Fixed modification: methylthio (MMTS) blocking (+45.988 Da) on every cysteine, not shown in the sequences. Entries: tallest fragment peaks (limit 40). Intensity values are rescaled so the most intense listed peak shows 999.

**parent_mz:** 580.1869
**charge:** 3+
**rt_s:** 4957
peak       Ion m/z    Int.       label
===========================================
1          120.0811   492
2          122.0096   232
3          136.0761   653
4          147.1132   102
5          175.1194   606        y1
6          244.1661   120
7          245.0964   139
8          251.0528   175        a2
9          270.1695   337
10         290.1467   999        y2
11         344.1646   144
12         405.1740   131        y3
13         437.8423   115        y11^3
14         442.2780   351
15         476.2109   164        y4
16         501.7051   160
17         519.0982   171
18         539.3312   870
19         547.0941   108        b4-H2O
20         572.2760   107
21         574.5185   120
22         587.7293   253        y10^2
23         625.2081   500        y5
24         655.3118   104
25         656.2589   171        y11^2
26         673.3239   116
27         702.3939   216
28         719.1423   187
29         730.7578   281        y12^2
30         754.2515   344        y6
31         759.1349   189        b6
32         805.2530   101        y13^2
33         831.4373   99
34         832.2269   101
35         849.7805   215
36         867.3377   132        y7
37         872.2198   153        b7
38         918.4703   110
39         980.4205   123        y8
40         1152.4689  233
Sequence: ECCHGDLLECADDR, carrying a sodium ion in place of a proton (+21.982 Da) at an undetermined site (prob. 0.90)
Precursor neutral mass: 1737.539 Da

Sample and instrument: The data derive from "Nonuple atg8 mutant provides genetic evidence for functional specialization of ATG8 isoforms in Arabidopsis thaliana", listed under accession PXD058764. The sample is from Arabidopsis thaliana. Recorded for this sample: strain: Col-0; material: seedlings, 7-day-old; extract: streptavidin pull-down of biotinylated proteins, on-bead trypsin digest. The protease used was trypsin. Instrument: Orbitrap Exploris 480 (fragmentation by HCD).